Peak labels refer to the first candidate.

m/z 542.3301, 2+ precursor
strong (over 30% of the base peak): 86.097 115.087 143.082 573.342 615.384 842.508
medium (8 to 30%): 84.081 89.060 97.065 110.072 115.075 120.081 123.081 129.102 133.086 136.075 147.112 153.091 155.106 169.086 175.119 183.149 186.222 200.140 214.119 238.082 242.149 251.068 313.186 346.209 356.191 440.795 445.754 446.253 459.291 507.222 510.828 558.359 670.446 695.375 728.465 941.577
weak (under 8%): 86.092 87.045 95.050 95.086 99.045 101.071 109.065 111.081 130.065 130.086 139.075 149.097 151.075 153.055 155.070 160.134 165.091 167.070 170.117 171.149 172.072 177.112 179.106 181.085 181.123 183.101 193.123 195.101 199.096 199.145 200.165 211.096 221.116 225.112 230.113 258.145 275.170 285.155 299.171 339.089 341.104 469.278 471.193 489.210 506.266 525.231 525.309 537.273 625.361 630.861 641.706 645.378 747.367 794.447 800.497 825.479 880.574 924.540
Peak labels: y1 (147.112); y2 (275.170); y3 (346.209); y4 (459.291); y5 (558.359); y6 (615.384); y7 (728.465); y8 (842.508); y9 (941.577); b1 (143.082); b2 (242.149); b3 (356.191); b4 (469.278); b6 (625.361); y1-H2O (129.102); y1-NH3 (130.086); y2-NH3 (258.145); y8-NH3 (825.479); y9-NH3 (924.540); a1 (115.087); internal VN (214.119); internal NLG (285.155); internal LAQ (313.186); imm. K-NH3 (84.081); imm. L/I (86.097); imm. Q (101.071)
Proposed peptides:
* (carb)-VVNLGVLAQK (99%)
Mods: carbamylation on the N-terminus | Monoisotopic mass: 1082.6448 Da | Error: +0.8 ppm | Share of listed intensity explained: 49% | Order taken from the database: none

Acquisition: This sample is of Homo sapiens origin. Sample conditions: strain: U2OS; treatment: hydroxyurea; time: 24 h; extract: His10-SUMO-2 conjugate purification (denaturing). Digestion of the proteins employed trypsin. Fragmentation was done with HCD.